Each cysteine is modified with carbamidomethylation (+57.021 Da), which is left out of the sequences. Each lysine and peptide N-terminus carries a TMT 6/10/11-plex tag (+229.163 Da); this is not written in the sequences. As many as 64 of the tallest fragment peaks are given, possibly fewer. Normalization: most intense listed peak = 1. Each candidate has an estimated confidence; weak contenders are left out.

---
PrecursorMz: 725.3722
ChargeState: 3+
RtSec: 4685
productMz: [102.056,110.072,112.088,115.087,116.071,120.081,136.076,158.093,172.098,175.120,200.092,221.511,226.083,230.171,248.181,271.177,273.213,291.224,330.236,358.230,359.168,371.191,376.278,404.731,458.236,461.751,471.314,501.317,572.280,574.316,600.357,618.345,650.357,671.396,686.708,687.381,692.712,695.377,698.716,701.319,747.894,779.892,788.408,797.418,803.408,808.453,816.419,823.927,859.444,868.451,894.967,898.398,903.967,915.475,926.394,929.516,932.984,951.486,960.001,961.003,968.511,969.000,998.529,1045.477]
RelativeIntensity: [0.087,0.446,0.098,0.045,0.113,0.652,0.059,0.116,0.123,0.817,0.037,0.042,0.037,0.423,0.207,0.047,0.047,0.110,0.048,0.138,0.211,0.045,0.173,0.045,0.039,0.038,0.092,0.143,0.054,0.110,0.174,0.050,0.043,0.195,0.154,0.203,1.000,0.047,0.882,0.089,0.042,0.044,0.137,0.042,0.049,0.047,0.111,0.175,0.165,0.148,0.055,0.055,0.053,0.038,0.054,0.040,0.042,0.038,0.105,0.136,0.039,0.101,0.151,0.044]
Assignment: QLEAHNRS[Phospho]LEGEAAALR, probability 0.99
Modifications: phosphorylation on S8
Monoisotopic mass: 2173.0844 Da
Matched intensity: 55%
Bonds covered: 11 of 16
Measured neutral mass: 2173.095 Da
Order taken from the database: R7-S8, G11-E12, A13-L16
Marked peaks: imm E at 102.056, imm H at 110.072, imm R-17 at 112.088, y1-17 at 158.093, y1 at 175.120, tag ion at 230.171, y2-17 at 271.177, a1 at 330.236, b1 at 358.230, b5(2+) at 404.731, b6(2+) at 461.751, b2 at 471.314, y5 at 501.317, b8-98(2+) at 574.316, b3 at 600.357, b4 at 671.396, y7 at 687.381, precursor-98(3+) at 692.712, b10-98(2+) at 695.377, b12-98(2+) at 788.408, y15-98(2+) at 803.408, b5 at 808.453, y8 at 816.419, b13-98(2+) at 823.927, b14-98(2+) at 859.444, b15-98(2+) at 894.967, y9 at 929.516, y10-98 at 998.529

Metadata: The sample analysed here came from Mus musculus. Experimental condition: method: TMT labelled, phosphopeptide enrichment, LC-MS/MS. The protease used was trypsin. Fragmented using HCD.